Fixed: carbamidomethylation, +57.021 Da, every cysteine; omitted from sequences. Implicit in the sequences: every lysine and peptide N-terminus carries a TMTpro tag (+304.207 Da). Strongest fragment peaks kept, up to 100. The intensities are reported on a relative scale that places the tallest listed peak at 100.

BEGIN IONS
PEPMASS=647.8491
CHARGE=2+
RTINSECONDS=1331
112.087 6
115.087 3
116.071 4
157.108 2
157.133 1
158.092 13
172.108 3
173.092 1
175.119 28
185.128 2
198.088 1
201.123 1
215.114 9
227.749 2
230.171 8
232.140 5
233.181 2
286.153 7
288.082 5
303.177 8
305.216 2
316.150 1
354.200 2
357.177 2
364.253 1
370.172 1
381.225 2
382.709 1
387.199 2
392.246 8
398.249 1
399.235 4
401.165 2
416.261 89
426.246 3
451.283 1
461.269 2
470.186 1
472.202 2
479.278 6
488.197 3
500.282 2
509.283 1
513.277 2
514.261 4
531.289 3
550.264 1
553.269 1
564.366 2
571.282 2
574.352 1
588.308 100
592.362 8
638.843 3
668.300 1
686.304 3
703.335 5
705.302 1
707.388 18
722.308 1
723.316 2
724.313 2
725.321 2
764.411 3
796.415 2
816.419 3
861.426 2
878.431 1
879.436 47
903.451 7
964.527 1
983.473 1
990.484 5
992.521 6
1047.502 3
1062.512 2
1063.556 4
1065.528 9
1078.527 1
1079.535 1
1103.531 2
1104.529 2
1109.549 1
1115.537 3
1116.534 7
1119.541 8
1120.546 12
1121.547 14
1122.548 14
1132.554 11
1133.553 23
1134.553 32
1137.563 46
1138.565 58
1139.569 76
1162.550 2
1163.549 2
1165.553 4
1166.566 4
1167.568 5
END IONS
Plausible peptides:
1. SSLDGDLAGR | high
Elemental formula: C47[13C]7H92N14[15N]2O20
Calculated mass: 1293.6849 Da
Precursor error: -1.0 ppm
Share of listed intensity explained: 52%
Species: Homo sapiens
Precursor neutral mass: 1293.684 Da
Cleavage: one end was not made by the enzyme
Peak labels: 112.087 [imm(R-NH3)]; 157.108 [y(1)-H2O]; 157.133 [int. LA-CO]; 158.092 [y(1)-NH3]; 175.119 [y(1)]; 185.128 [int. LA]; 201.123 [int. SL]; 215.114 [y(2)-NH3]; 232.140 [y(2)]; 286.153 [y(3)-NH3]; 288.082 [int. DGD]; 303.177 [y(3)]; 305.216 [whole tag]; 316.150 [int. SLD]; 357.177 [int. GDLA]; 364.253 [a(1)]; 392.246 [b(1)]; 398.249 [y(4)-H2O]; 399.235 [y(4)-NH3]; 401.165 [int. LDGD]; 416.261 [y(4)]; 451.283 [a(2)]; 461.269 [b(2)-H2O]; 479.278 [b(2)]; 513.277 [y(5)-H2O]; 514.261 [y(5)-NH3]; 531.289 [y(5)]; 564.366 [a(3)]; 571.282 [y(6)-NH3]; 574.352 [b(3)-H2O]; 588.308 [y(6)]; 592.362 [b(3)]; 638.843 [parent-H2O++]; 686.304 [y(7)-NH3]; 703.335 [y(7)]; 707.388 [b(4)]; 764.411 [b(5)]; 816.419 [y(8)]; 861.426 [b(6)-H2O]; 879.436 [b(6)]; 903.451 [y(9)]; 964.527 [a(7)]; 992.521 [b(7)]; 1063.556 [b(8)]

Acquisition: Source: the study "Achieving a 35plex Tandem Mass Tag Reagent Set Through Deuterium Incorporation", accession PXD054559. Taxon: Homo sapiens. Sample details: material: cells. Digestion was done with trypsin. The data were collected using HCD fragmentation.